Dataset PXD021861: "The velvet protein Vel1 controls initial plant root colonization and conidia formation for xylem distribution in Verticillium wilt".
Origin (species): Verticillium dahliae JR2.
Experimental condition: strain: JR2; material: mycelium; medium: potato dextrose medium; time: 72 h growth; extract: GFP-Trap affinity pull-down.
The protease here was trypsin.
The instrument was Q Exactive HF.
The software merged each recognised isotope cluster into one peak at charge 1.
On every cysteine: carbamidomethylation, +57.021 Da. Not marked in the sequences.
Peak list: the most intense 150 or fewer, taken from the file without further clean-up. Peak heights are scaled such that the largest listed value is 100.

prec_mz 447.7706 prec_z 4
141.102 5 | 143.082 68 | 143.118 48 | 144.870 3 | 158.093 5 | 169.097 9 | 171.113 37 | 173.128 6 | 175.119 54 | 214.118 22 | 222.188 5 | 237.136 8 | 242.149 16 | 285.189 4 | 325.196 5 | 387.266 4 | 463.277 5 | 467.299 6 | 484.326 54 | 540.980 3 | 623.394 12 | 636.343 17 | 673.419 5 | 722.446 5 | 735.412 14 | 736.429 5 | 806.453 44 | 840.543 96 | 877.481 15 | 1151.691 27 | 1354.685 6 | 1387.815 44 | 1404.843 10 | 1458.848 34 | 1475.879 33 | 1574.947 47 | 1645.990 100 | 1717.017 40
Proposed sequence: AAAVAPRPVDSLRPIVR (99%)
Mass error: +0.2 ppm
Cleavages seen: 9 of 16
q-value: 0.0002
Order not fixed by the main ion series: P6-R7, P8-D10, S11-R13, P14-V16
Ion assignments: y1 = 175.119 | y4 = 484.326 | y7 = 840.543 | y10 = 1151.691 | y12 = 1404.843 | y13 = 1475.879 | y14 = 1574.947 | y15 = 1645.990 | y16 = 1717.017 | b2 = 143.082 | b3 = 214.118 | y1-NH3 = 158.093 | y4-NH3 = 467.299 | y5-NH3 = 623.394 | y12-NH3 = 1387.815 | y13-NH3 = 1458.848 | internal AP-CO = 141.102 | internal AV-CO = 143.118 | internal AP = 169.097 | internal AV = 171.113 | internal AAV = 242.149 | internal APR = 325.196